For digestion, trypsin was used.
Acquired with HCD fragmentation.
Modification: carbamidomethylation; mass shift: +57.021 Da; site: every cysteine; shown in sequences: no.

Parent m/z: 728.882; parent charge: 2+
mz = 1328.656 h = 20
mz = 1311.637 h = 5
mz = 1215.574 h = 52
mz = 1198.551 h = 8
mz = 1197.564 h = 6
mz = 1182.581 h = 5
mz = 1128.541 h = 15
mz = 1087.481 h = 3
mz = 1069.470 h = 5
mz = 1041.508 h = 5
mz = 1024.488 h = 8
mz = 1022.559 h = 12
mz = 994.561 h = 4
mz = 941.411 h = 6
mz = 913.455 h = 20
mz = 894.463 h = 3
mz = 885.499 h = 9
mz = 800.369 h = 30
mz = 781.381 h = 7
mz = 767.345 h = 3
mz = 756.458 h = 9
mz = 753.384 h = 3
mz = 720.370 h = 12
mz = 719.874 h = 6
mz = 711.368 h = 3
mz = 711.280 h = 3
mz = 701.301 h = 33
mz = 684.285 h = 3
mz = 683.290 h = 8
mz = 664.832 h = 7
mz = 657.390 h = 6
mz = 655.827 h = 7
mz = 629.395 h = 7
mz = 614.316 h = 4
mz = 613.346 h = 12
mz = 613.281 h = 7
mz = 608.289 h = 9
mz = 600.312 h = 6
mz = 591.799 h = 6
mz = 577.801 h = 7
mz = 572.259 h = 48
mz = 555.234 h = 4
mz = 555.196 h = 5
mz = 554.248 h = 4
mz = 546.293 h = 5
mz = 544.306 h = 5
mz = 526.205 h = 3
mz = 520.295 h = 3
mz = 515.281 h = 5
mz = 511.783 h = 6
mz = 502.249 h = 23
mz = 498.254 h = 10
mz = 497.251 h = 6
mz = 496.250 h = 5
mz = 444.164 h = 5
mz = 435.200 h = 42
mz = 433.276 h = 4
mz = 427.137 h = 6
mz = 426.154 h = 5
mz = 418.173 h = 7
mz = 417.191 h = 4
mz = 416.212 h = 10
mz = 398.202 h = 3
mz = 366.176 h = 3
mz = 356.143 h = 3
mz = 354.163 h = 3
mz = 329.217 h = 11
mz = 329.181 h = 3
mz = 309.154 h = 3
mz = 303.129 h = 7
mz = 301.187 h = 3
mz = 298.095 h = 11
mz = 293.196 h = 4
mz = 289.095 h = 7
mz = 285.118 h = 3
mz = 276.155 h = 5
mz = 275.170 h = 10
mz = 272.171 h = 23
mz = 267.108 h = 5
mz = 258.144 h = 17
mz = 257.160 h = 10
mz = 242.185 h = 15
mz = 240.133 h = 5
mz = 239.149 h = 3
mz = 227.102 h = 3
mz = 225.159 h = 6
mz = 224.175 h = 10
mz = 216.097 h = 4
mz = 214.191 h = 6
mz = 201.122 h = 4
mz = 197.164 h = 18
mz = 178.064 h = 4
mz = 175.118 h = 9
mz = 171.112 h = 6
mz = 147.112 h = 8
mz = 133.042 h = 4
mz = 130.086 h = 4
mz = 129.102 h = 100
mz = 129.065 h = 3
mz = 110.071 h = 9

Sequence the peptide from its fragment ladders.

The precursor is at m/z 728.882, its charge is 2+, and its neutral mass is 1455.749 Da.

Stepping through the y ions from the C-terminus, beginning from water plus a proton (19.018):
y1 147.112: +128.094 = K
y2 275.170: +128.058 = Q
y3 435.200: +160.030 = C(+57.02)
y4 572.259: +137.059 = H
y5 701.301: +129.042 = E
y6 800.369: +99.068 = V
y7 913.455: +113.086 = L/I
y8 1041.508: +128.053 = Q
y9 1128.541: +87.033 = S
y10 1215.574: +87.033 = S
y11 1328.656: +113.082 = L/I
How far from the last y ion to MH+? 128.10 = K

We read the b series from the N-terminus, starting from a proton (1.007):
b2 242.185: +241.178 = perhaps K + L/I (order unknown)
b3 329.217: +87.032 = S
b5 544.306: +215.089 = perhaps N + T, or Q + S (order unknown)
b6 657.390: +113.084 = L/I
b7 756.458: +99.068 = V
b8 885.499: +129.041 = E
b9 1022.559: +137.060 = H
b10 1182.581: +160.022 = C(+57.02)
The last b ion falls 256.17 short of MH+ minus water, which corresponds to perhaps K + Q (order unknown)

Match: KLSSQLVEHCQK, calculated mass 1455.750 Da. Note that the steps do not separate L from I.

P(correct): 0.99
Labelled peaks: 129.10 y(1)-H2O+, 1215.57 y(10)+, 572.26 y(4)+, 435.20 y(3)+, 701.30 y(5)+, 800.37 y(6)+, 913.46 y(7)+, 1328.66 y(11)+, 258.14 y(2)-NH3+, 1128.54 y(9)+, 242.19 b(2)+, 720.37 p-NH3++, 1022.56 b(9)+, 329.22 b(3)+, 298.10 internal HC, 224.18 b(2)-H2O+, 257.16 y(2)-H2O+, 416.21 internal LSSQ, 275.17 y(2)+, 885.50 b(8)+, 110.07 imm. H, 608.29 y(10)++, 756.46 b(7)+, 147.11 y(1)+, 1198.55 y(10)-NH3+, 683.29 y(5)-H2O+, 1024.49 y(8)-NH3+, 655.83 b(11)++, 303.13 internal SSQ, 289.10 internal CQ, 664.83 y(11)++, 629.40 a(6)+, 418.17 y(3)-NH3+, 591.80 b(10)++, 657.39 b(6)+, 511.78 b(9)++, 225.16 b(2)-NH3+, 1197.56 y(10)-H2O+, 427.14 internal EHC, 719.87 p-H2O++, 214.19 a(2)+, 426.15 internal HCQ, 1182.58 b(10)+, 267.11 internal EH, 1311.64 y(11)-NH3+, 544.31 b(5)+, 555.20 internal EHCQ, 1041.51 y(8)+, 994.56 a(9)+, 133.04 imm. C(cam), 554.25 y(4)-H2O+, 417.19 y(3)-H2O+, 216.10 internal SQ, 555.23 y(4)-NH3+, 130.09 y(1)-NH3+, 201.12 internal LS, 285.12 internal SSQ-H2O, 526.21 internal VEHC, 366.18 internal VEH, 329.18 internal SQL